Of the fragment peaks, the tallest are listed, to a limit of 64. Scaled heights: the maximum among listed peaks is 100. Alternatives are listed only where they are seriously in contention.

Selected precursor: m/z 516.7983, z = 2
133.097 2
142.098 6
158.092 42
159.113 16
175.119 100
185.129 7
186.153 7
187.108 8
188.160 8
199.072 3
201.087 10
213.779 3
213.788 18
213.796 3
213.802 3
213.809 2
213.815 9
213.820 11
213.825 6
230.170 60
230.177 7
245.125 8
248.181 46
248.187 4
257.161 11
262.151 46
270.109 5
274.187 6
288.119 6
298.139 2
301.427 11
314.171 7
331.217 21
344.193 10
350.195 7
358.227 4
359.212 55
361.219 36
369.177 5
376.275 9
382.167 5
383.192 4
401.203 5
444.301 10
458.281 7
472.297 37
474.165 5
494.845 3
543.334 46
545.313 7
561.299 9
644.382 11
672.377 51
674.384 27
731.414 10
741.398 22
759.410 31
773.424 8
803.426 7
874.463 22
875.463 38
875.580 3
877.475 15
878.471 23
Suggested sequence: [TMT6plex]-EIAESVR
Est. probability: 60%
Runners-up: [TMT6plex]-ELAESVR, 40%
Marked peaks for the leading candidate:
y(1)-NH3 158.092
int. SV-CO 159.113
y(1) 175.119
int. IA 185.129
int. SV 187.108
int. AE 201.087
tag ion 230.170
y(2)-NH3 257.161
int. AES-H2O 270.109
y(2) 274.187
int. AES 288.119
int. IAE 314.171
a(1) 331.217
y(3)-NH3 344.193
b(1) 359.212
y(3) 361.219
int. IAES 401.203
a(2) 444.301
b(2) 472.297
b(3) 543.334
y(5) 561.299
a(4) 644.382
b(4) 672.377
y(6) 674.384
a(5) 731.414
b(5)-H2O 741.398
b(5) 759.410

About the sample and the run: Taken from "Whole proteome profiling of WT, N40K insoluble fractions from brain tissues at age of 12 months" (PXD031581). The biological material was derived from Mus musculus. Conditions of this sample: run type: fraction series; material: hippocampus; time: 12 months of age; extract: RIPA-insoluble fraction (8 M urea, 2% SDS); tmt mix: wild type and N40K transgenic; fraction: 25. Peptides were produced with trypsin as the protease. MS2 spectra: HCD, acquired on Q Exactive HF.